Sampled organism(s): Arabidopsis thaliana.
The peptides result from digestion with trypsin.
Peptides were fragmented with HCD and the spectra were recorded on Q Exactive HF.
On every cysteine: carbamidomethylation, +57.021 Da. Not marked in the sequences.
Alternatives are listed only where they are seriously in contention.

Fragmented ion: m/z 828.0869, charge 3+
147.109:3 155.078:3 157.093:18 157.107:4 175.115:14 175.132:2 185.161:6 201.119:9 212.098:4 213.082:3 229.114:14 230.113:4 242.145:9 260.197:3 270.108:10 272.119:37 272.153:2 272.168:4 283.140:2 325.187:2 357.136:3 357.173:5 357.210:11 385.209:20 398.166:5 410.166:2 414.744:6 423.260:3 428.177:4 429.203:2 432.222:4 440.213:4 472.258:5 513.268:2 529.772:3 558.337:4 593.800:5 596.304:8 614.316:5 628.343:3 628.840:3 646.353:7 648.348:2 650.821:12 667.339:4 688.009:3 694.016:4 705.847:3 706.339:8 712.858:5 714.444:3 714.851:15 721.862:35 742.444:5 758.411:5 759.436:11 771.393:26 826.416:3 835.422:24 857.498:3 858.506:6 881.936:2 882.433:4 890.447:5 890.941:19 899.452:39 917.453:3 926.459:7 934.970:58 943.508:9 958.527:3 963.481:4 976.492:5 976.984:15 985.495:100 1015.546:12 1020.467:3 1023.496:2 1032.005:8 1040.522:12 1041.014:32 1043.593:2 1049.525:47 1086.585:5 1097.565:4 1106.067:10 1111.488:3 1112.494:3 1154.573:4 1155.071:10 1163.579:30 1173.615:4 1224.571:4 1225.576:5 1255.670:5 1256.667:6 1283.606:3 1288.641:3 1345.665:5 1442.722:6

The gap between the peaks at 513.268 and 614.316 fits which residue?
The spacing comes out at 101.048. That corresponds to threonine (T), residue mass 101.048.

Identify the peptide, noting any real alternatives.
[+43.0058]-IDLQTAQQLQNQDDNRGNIVR
Est. probability: 0.90

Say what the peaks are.
157.107  y(1)-H2O
230.113  internal-QT
357.210  a(3)
385.209  b(3)
414.744  y(7)++
472.258  y(8)++
513.268  b(4)
529.772  y(9)++
558.337  y(5)
593.800  y(10)++
596.304  b(5)-H2O
614.316  b(5)
650.821  y(11)++
667.339  b(6)-H2O
705.847  y(12)-H2O++
706.339  y(12)-NH3++
714.444  y(6)
714.851  y(12)++
771.393  y(13)++
826.416  y(14)-H2O++
835.422  y(14)++
890.447  y(15)-H2O++
890.941  y(15)-NH3++
899.452  y(15)++
926.459  y(16)-NH3++
934.970  y(16)++
943.508  y(8)
976.492  y(17)-H2O++
976.984  y(17)-NH3++
985.495  y(17)++
1040.522  y(9)-H2O
1041.014  y(18)-NH3++
1049.525  y(18)++
1106.067  y(19)++
1154.573  b(20)++
1155.071  y(20)-NH3++
1163.579  y(20)++
1283.606  y(11)-NH3

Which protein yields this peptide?
12S seed storage protein CRA1 (CRA1, P15455), residues 230 to 250 (other genes whose proteins hold it: 5).

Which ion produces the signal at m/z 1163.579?
m/z 1163.579 = y(20)++; the last 20 residues (DLQTAQQLQNQDDNRGNIVR), charge 2+.